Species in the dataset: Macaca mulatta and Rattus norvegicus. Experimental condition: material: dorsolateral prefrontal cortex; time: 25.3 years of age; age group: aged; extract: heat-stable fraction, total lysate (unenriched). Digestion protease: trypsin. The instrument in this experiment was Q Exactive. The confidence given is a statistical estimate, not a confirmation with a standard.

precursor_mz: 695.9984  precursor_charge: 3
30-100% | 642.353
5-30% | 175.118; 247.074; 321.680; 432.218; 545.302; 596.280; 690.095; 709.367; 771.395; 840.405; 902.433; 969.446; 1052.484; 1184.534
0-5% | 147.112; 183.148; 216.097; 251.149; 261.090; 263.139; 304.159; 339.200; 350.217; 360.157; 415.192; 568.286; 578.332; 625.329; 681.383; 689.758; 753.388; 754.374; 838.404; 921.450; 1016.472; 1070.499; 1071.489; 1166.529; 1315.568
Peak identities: 175.118 = y1; 304.159 = y2; 432.218 = y3; 545.302 = y4; 642.353 = y5; 321.680 = y5^2; 771.395 = y6; 902.433 = y7; 1016.472 = y8; 247.074 = b2; 360.157 = b3; 596.280 = b5; 709.367 = b6; 840.405 = b7; 969.446 = b8; 1070.499 = b9; 1184.534 = b10; 1315.568 = b11; 415.192 = y3-NH3; 625.329 = y5-NH3; 753.388 = y6-H2O; 754.374 = y6-NH3; 1052.484 = b9-H2O; 1166.529 = b10-H2O; 568.286 = a5; 216.097 = internal-TN; 251.149 = internal-HL; 261.090 = internal-ME; 339.200 = internal-PLQ; 350.217 = internal-IVH
Peptide matches:
#1 MDIVHLMETNMEPLQER: 99%
Modifications: none